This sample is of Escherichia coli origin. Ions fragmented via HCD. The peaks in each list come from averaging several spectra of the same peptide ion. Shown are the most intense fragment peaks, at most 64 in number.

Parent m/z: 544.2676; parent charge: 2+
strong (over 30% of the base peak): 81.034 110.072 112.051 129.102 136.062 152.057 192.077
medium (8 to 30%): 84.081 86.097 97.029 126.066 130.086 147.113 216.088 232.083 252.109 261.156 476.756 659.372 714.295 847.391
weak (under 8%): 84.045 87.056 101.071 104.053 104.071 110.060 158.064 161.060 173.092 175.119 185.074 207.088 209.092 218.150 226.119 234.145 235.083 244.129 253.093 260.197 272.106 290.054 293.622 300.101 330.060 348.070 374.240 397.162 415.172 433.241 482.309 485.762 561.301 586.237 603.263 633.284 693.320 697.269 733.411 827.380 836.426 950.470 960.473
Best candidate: HNYNGQINK (99%)
Mods: none | Molecular formula: C46H70N16O15 | Monoisotopic mass: 1086.5207 Da | Intensity explained: 35% | Backbone bonds with an ion: 7 of 8 | Source protein: Sulfate adenylyltransferase subunit 2 (cysD, P21156) | Residues whose order the peaks leave open: N4-G5
Fragment ions: 84.045: imm. Q-NH3, 84.081: imm. K-NH3, 86.097: imm. L/I, 87.056: imm. N, 101.071: imm. Q, 110.072: imm. H, 129.102: y1-H2O+, 130.086: y1-NH3+, 147.113: y1+, 235.083: b2-NH3+, 244.129: y2-NH3+, 252.109: b2+, 261.156: y2+, 293.622: b5++, 374.240: y3+, 397.162: b3-H2O+, 415.172: b3+, 586.237: b5+, 697.269: b6-NH3+, 714.295: b6+, 827.380: b7+, 836.426: y7+, 950.470: y8+